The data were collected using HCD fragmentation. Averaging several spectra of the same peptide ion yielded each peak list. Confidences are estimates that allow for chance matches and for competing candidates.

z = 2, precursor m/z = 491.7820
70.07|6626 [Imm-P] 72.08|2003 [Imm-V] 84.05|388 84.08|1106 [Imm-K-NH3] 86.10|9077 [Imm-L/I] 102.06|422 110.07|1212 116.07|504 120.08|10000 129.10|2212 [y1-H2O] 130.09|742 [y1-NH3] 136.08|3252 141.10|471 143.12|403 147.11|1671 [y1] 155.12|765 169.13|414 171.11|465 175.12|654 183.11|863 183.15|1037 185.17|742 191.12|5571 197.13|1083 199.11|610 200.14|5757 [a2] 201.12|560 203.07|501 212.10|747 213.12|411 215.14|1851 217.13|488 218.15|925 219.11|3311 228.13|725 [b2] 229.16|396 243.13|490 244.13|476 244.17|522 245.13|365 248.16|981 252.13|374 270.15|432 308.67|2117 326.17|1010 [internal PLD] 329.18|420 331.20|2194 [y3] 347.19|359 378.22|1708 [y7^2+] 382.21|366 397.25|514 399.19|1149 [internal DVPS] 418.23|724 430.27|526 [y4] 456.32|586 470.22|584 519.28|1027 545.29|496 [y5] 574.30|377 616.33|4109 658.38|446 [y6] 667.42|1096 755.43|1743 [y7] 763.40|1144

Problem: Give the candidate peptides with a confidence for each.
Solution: NIPLDVPSK
Certainty: very high, 99%

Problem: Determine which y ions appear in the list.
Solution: y1, y3, y4, y5, y6 and y7.

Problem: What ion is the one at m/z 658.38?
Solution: At m/z 658.38 the ion is y6, which denotes the last 6 residues (LDVPSK), charge 1+.

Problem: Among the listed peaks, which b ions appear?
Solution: b2.